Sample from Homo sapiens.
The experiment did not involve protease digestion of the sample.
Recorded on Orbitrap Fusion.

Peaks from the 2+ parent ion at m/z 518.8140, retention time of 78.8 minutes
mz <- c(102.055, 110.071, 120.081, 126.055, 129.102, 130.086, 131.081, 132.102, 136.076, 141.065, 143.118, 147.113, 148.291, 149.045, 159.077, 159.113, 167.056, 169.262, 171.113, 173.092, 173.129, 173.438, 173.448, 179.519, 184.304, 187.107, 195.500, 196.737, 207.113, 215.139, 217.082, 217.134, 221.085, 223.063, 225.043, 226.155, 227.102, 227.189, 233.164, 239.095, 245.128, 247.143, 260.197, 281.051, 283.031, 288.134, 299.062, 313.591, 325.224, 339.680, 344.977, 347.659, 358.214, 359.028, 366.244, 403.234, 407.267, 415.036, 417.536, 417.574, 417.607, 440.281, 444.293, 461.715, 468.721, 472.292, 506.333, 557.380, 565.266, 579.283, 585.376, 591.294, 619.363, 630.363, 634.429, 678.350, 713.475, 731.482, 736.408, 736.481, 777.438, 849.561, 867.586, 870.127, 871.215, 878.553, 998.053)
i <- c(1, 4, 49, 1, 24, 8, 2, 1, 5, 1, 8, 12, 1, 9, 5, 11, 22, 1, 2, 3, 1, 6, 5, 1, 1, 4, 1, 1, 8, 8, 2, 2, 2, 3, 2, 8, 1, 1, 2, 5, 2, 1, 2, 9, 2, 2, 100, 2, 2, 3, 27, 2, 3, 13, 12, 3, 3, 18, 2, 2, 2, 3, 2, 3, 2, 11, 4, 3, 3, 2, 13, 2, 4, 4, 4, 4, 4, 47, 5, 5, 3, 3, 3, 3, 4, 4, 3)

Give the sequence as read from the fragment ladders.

Precursor at m/z 518.8140 and 2+, hence neutral mass 1035.613 Da.

We read the y series from the C-terminus, starting from water plus a proton (19.018):
y1 147.113: +128.095 = K
y2 260.197: +113.084 = L/I
y3 407.267: +147.070 = F
y4 506.333: +99.066 = V
y5 634.429: +128.096 = K
y6 731.482: +97.053 = P
y7 878.553: +147.071 = F
MH+ - last y ion: 158.07 = a gap that fits A + S, or G + T (order open)

The b series is read from the N-terminus and starts from a proton (1.007):
b2 159.077: +158.070 = a gap that fits A + S, or G + T (order open)
b? 630.363: +471.286 = a stretch of undetermined residues
From the last b ion up to MH+ less water: 388.25 = a stretch of undetermined residues

Combined: <158.070>FPKVFLK. These steps give only the mass of each gap. Read L as L or I.

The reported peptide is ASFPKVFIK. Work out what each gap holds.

AS weighs 158.069, for the gap of 158.070.
Its calculated mass is 1035.612 Da, and the precursor gives 1035.613.

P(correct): 99%
Ions assigned:
* 120.081 = immonium F
* 731.482 = y6
* 129.102 = y1-H2O
* 585.376 = PKVFI internal
* 366.244 = y6++
* 147.113 = y1
* 472.292 = FPKV internal
* 130.086 = y1-NH3
* 159.077 = b2
* 630.363 = b6
* 634.429 = y5
* 506.333 = y4
* 878.553 = y7
* 407.267 = y3
* 260.197 = y2
* 325.224 = PKV internal
* 288.134 = b3-H2O
* 131.081 = a2
* 141.065 = b2-H2O